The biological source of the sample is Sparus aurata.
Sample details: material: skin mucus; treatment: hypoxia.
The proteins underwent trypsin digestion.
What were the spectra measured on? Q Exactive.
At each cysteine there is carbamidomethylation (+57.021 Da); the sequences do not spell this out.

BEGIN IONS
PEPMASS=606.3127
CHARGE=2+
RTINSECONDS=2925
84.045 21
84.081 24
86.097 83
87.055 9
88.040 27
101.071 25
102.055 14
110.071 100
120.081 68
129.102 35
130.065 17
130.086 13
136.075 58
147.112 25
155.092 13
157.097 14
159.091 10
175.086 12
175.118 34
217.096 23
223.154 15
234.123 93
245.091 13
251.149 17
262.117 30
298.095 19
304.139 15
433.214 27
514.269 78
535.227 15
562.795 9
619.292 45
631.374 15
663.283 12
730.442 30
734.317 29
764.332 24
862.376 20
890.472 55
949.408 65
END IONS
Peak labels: 175.118 y_1, 631.374 y_5, 730.442 y_6, 890.472 y_7, 514.269 y_8^2+, 562.795 y_9^2+, 304.139 b_3-H2O, 157.097 a_2, 84.045 immonium E-H2O, 86.097 immonium L/I, 102.055 immonium E, 110.071 immonium H
Peptide candidates: {"SPHCVLETLR": "low, 50%", "SPHCVLETIR": "low, 50%"}
Further peaks fit a co-eluting peptide: NFSQDWSNGR (2+), giving 262.117 b_2, 433.214 y_4, 619.292 y_5, 734.317 y_6, 862.376 y_7, 949.408 y_8